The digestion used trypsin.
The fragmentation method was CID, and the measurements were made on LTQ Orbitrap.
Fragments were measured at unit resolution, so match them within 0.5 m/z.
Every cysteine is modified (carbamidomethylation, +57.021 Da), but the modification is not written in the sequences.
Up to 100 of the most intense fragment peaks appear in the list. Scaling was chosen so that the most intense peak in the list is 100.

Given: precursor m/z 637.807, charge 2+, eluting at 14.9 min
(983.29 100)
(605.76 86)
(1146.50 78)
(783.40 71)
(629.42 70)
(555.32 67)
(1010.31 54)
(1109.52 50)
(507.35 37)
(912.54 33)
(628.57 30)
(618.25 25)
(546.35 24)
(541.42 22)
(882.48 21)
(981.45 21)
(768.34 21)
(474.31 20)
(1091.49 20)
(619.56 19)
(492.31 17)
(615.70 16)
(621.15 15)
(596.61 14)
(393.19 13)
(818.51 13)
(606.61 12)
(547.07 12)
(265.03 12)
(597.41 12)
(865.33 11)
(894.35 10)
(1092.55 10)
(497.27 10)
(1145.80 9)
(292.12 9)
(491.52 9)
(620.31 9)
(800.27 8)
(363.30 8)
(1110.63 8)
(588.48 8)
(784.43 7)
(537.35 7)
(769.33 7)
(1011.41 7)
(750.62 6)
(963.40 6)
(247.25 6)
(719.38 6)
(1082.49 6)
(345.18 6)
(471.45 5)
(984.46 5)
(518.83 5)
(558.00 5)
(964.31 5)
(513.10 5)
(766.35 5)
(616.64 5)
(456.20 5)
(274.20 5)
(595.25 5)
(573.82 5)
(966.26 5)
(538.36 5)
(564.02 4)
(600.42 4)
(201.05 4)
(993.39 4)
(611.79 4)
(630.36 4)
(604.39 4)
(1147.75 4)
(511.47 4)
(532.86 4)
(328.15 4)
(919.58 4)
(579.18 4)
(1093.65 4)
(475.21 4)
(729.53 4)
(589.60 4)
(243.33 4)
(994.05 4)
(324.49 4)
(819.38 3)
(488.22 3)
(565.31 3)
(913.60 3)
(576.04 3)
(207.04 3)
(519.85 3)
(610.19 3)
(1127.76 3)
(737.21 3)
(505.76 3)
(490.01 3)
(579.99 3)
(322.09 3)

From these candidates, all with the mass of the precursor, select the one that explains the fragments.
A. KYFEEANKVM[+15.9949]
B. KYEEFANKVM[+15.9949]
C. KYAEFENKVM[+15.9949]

Choice C, KYAEFENKVM[+15.9949].

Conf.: confident
Matched peaks: 265.03 [y2], 274.20 [b2-H2O], 292.12 [b2], 345.18 [b3-H2O], 363.30 [b3], 393.19 [y3], 474.31 [b4-H2O], 492.31 [b4], 507.35 [y4], 555.32 [b9²⁺], 618.25 [y5-H2O], 621.15 [b5-H2O], 628.57 [precursor-H2O²⁺], 766.35 [y6-NH3], 768.34 [b6], 769.33 [b6+i], 783.40 [y6], 784.43 [y6+i], 865.33 [b7-NH3], 882.48 [b7], 894.35 [y7-H2O], 912.54 [y7], 913.60 [y7+i], 983.29 [y8], 984.46 [y8+i], 993.39 [b8-NH3], 1010.31 [b8], 1011.41 [b8+i], 1091.49 [b9-H2O], 1109.52 [b9], 1110.63 [b9+i], 1146.50 [y9]